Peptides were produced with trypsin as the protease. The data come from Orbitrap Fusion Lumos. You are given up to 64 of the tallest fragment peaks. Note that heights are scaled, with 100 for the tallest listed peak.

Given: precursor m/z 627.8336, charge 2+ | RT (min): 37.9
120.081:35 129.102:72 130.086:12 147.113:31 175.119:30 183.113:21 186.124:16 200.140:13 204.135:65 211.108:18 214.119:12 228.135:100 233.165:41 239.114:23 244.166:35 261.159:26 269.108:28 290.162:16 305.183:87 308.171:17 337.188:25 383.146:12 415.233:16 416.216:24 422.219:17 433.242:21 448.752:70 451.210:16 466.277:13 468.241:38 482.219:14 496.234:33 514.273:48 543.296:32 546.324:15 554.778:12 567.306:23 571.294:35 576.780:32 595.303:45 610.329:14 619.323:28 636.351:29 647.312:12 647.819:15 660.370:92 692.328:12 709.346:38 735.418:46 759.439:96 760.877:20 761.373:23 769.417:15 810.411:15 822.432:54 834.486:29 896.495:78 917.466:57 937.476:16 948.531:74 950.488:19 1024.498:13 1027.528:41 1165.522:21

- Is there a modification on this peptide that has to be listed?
  None to report.

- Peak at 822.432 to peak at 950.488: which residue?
  Gap of 128.056 observed, consistent with residue mass 128.059 for glutamine (Q).

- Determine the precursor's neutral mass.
  1253.653 Da, where the mass equals 2 times (m/z − 1.00728).

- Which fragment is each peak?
  y1 +K (147.113) | y2 +G (204.135) | y3 +T (305.183) | y4 +Q (433.242) | y5 +I (546.324) | y6 +N (660.370) | y7 +V (759.439) | y8 +H (896.495) | y8++ (448.752) | y9 +M (1027.528) | y9++ (514.273) | y10++ +N (571.294) | b2 +LN (228.135) | b4 +MH (496.234) | b5 +V (595.303) | b6 +N (709.346) | b7 +I (822.432) | b8 +Q (950.488) | b10++ +TG (554.778) | y1-H2O (129.102) | y1-NH3 (130.086) | y2-H2O (186.124) | y4-H2O (415.233) | y4-NH3 (416.216) | b2-NH3 (211.108) | a2 (200.140) | a4 (468.241) | a5 (567.306) | p-NH3++ (619.323) | VN internal (214.119) | MH internal (269.108) | NMHV internal (482.219)

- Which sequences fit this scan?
  LNMHVNIQTGK
ID confidence: 0.99
Runners-up: none

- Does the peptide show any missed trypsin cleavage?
  Missed sites: 0.